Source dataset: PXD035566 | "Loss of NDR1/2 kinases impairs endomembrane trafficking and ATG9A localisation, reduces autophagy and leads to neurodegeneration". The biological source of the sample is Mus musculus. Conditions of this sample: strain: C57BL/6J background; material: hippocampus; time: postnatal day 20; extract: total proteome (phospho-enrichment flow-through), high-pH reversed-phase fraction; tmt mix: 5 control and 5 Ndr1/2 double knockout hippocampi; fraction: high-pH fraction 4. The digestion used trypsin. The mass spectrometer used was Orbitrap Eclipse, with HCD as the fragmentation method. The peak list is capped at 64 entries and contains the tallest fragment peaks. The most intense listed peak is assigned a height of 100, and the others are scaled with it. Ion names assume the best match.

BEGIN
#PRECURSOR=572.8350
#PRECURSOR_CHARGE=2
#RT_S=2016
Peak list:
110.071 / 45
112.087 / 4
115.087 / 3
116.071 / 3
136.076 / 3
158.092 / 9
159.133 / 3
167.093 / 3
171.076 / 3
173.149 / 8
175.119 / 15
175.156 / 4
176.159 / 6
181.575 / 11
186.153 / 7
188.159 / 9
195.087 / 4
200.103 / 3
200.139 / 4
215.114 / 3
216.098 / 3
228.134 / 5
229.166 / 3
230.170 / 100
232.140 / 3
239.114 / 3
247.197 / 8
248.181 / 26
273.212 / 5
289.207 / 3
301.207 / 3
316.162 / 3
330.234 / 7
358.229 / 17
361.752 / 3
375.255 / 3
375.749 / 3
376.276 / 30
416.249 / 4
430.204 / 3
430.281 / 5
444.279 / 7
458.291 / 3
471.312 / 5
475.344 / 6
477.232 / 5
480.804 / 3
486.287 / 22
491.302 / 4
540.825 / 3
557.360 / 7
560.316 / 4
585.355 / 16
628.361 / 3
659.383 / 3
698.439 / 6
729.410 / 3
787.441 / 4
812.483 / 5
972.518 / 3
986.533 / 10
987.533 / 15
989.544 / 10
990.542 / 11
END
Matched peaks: 175.119 y1; 232.140 y2; 560.316 y5; 659.383 y6; 787.441 y7; 358.229 b1; 486.287 b2; 585.355 b3; 698.439 b4; 812.483 b5; 158.092 y1-NH3; 215.114 y2-NH3; 316.162 y3-NH3; 430.204 y4-NH3; 330.234 a1; 458.291 a2; 557.360 a3; 112.087 imm(R-NH3); 230.170 tag ion
Peptide matches:
- [TMT6plex]-QQVLNTGR | 99%
PTMs: a TMT 6/10/11-plex tag on the N-terminus
Elemental formula: C45[13C]4H86N15[15N]O15
Calculated monoisotopic mass: 1143.6563 Da
Share of listed intensity explained: 43%
Bonds covered: 7 of 7
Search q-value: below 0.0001
From protein: Teneurin-4 (Tenm4, Q3UHK6)
Position in protein: 2728-2735
Order not fixed by the main ion series: none